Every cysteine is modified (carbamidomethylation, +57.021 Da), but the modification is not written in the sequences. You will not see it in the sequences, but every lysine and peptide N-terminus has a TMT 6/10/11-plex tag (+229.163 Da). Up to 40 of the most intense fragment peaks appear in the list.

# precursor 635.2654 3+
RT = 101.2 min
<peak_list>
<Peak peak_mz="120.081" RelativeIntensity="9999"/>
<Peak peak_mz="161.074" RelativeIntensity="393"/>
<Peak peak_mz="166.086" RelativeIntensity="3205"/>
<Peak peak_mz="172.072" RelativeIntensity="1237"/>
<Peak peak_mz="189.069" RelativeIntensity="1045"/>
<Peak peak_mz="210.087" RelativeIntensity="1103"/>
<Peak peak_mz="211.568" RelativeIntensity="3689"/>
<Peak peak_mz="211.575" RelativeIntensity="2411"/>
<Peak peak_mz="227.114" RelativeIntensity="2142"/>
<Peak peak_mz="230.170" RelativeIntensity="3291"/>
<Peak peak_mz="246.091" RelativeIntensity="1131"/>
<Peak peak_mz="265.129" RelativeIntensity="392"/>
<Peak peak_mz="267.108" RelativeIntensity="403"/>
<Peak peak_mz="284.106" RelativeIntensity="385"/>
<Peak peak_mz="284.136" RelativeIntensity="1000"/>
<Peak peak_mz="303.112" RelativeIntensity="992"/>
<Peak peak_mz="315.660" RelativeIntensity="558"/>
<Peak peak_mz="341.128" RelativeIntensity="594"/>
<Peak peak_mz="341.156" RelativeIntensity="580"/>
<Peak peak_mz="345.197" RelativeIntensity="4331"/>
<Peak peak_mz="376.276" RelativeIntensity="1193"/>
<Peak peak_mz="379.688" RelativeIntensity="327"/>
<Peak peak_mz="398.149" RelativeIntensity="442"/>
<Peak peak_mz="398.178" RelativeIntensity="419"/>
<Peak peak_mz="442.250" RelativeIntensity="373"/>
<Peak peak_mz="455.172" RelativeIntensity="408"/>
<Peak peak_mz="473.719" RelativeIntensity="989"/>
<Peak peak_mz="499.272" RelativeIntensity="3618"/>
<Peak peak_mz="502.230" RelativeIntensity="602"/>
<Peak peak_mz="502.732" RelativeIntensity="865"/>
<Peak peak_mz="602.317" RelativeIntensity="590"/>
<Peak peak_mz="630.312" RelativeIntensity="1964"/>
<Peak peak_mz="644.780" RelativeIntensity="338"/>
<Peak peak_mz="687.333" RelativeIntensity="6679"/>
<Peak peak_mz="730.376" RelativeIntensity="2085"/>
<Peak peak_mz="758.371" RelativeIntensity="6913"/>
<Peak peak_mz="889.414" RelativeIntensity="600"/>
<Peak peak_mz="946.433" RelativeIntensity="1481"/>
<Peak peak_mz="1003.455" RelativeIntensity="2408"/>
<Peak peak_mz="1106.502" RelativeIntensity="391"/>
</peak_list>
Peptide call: DPGMGAMGGMGGGMGGGMF 0.99
Elemental formula: C74[13C]4H123N20[15N]O24S5 | Calculated mass: 1902.7758 Da | Share of listed intensity explained: 73% | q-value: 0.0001 | Taxon: Mus musculus | Measured neutral mass: 1902.774 Da | Residues the ladder does not order: M10-M18
Fragment matches: y1+ at 166.086 | b1+ at 345.197 | b2+ at 442.250 | b3+ at 499.272 | b4+ at 630.312 | b5+ at 687.333 | b6+ at 758.371 | b7+ at 889.414 | b8+ at 946.433 | b9+ at 1003.455 | a4+ at 602.317 | a6+ at 730.376 | GM-CO internal at 161.074 | GGG internal at 172.072 | GM internal at 189.069 | GMG internal at 246.091 | GGMG internal at 303.112 | immonium F at 120.081 | whole tag at 230.170

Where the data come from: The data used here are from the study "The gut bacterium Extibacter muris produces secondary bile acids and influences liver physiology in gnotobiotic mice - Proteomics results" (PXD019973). The sample is from Mus musculus. Sample details: material: liver. Protease: trypsin. Spectrometer: Q Exactive HF.